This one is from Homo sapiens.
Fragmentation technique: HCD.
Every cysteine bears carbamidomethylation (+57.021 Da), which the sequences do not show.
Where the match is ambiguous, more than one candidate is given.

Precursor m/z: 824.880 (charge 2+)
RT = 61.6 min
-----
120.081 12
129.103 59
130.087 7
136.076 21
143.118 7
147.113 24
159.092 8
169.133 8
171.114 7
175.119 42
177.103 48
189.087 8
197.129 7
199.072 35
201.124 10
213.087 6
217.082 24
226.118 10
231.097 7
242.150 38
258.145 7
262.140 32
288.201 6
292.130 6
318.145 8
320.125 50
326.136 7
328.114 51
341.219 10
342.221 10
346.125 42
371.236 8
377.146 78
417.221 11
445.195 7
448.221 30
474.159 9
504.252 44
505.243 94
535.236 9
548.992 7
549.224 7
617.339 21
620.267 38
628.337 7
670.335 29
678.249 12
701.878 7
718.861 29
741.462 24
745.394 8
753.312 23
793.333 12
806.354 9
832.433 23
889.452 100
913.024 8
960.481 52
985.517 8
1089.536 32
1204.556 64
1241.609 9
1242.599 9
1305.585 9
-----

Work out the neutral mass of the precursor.
Result 1647.745 Da; calc: (m/z − 1.00728) × 2.

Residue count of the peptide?
It contains 16 residues.

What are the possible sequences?
DTEVDEAGSQLSGGQR, 0.90

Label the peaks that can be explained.
175.119: y(1), 189.087: a(2), 199.072: b(2)-H2O, 217.082: b(2), 258.145: LSG internal, 328.114: b(3)-H2O, 346.125: b(3), 417.221: y(4), 445.195: b(4), 504.252: y(5), 617.339: y(6), 745.394: y(7), 832.433: y(8), 889.452: y(9), 960.481: y(10), 1089.536: y(11), 1204.556: y(12)

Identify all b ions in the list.
b2, b3 and b4.

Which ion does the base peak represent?
m/z 889.452 corresponds to y(9), i.e. the last 9 residues (GSQLSGGQR), charge 1+.

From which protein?
Antigen peptide transporter 1 (TAP1, Q03518), residues 633 to 648.